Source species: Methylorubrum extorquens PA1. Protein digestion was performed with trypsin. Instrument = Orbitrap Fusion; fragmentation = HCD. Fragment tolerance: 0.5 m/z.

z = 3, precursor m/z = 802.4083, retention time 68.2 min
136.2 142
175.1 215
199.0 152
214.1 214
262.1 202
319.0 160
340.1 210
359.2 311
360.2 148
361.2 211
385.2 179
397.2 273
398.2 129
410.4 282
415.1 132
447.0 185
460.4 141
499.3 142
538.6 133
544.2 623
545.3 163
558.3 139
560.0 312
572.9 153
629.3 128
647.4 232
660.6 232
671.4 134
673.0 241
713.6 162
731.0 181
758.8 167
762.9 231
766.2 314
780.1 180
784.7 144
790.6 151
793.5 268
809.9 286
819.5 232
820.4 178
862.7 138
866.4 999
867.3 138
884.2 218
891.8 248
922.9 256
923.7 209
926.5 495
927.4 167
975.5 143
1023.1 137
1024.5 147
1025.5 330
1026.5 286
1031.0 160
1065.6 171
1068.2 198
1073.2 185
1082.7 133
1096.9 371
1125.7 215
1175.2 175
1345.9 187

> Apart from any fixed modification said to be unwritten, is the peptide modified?
No modification to report.

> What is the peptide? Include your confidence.
1) GGVGSGFIISADGYVVTNNHVVDK (confidence 99%)

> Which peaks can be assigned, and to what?
136.2: immonium Y, 214.1: b3, 262.1: y2, 340.1: b5-H2O, 361.2: y3, 397.2: b6-H2O, 415.1: b6, 460.4: y4, 544.2: b7-H2O, 545.3: b7-H2O 13C, 560.0: b13^2+, 647.4: a8, 673.0: y12^2+, 766.2: y14^2+, 809.9: y15^2+, 866.4: y16^2+, 922.9: y17^2+, 926.5: y8, 927.4: y8 13C, 1023.1: b21^2+, 1024.5: y19^2+, 1025.5: y9, 1068.2: y20^2+, 1096.9: y21^2+

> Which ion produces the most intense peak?
m/z 866.4 represents y16^2+, namely the last 16 residues (ISADGYVVTNNHVVDK), charge 2+.

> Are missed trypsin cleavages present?
The peptide contains none.

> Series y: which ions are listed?
y2, y3, y4, y8, y9, y12, y14, y15, y16, y17, y19, y20 and y21.